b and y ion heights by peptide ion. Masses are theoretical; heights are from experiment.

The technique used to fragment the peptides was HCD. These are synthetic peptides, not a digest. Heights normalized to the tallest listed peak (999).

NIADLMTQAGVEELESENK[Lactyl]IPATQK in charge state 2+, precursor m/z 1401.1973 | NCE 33
228.134(168) b2
275.171(159) y2
414.198(196) b4
544.309(999) y5
657.393(208) y6

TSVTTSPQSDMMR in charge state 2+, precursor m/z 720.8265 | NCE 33
175.119(299) y1
189.087(177) b2
288.155(113) b3
389.203(55) b4
432.689(163) y7(2+)
437.200(166) y3
552.227(25) y4
639.259(50) y5
767.317(54) y6
864.370(999) y7
951.402(641) y8
1052.450(545) y9
1135.494(38) b11
1153.498(623) y10
1252.566(102) y11

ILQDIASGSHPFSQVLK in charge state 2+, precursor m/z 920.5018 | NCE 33
147.113(190) y1
227.175(306) b2
260.197(258) y2
355.234(178) b3
359.265(85) y3
470.261(677) b4
487.324(47) y4
560.293(48) b11(2+)
574.356(134) y5
583.345(86) b5
593.814(51) y11(2+)
629.333(69) y12(2+)
654.382(50) b6
685.875(88) y13(2+)
721.424(62) y6
743.388(57) y14(2+)
807.418(98) y15(2+)
818.477(999) y7
863.960(79) y16(2+)
955.536(161) y8
1022.527(108) b10
1042.568(112) y9
1099.589(304) y10
1186.621(639) y11
1257.659(816) y12
1266.648(38) b12
1353.680(33) b13
1370.743(187) y13
1481.738(56) b14
1485.770(280) y14
1580.807(78) b15
1613.828(65) y15

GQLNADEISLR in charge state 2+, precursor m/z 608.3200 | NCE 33
175.119(472) y1
186.087(894) b2
288.203(131) y2
299.171(108) b3
375.235(236) y3
488.319(213) y4
617.362(431) y5
732.389(482) y6
803.426(568) y7
917.469(999) y8
928.437(78) b9
1030.553(802) y9
1041.521(31) b10

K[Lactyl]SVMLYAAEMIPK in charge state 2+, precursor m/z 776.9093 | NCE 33
147.113(267) y1
244.166(999) y2
288.155(410) b2
357.250(131) y3
387.224(794) b3
488.290(58) y4
518.264(86) b4
617.333(65) y5
688.370(92) y6
922.470(201) y8
1035.554(122) y9
1166.595(40) y10

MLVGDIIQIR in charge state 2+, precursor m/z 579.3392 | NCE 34
175.119(125) y1
245.132(491) b2
288.203(48) y2
344.200(44) b3
416.262(85) y3
457.277(8) y8(2+)
516.249(11) b5
529.346(208) y4
642.430(342) y5
757.457(152) y6
814.478(985) y7
913.547(999) y8
1026.631(122) y9